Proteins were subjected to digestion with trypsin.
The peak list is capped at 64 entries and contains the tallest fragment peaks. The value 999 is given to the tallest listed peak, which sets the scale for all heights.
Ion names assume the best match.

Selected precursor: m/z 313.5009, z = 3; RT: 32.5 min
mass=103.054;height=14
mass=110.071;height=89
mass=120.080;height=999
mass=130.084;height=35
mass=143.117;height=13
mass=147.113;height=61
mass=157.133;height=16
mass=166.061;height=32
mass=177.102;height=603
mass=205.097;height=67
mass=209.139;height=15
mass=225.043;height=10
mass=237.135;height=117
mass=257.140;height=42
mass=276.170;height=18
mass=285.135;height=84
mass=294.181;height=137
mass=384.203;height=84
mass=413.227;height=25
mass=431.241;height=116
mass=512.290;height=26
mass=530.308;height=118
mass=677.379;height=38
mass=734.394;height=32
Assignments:
immonium H 110.071
immonium F 120.080
y1 147.113
a2 177.102
b2 205.097
VH-CO internal 209.139
VH internal 237.135
HF-CO internal 257.140
y2-H2O 276.170
HF internal 285.135
y2 294.181
FVH internal 384.203
y3-H2O 413.227
y3 431.241
y4 530.308
y5 677.379
y6 734.394
Leading candidate: GFGFVHFK
Probability: 99%
Runners-up: n/a
Modifications: none; Elemental formula: C48H63N11O9; Theoretical neutral mass: 937.4810 Da; Explained intensity: 95%; Order not shown by the fragments: G1-F2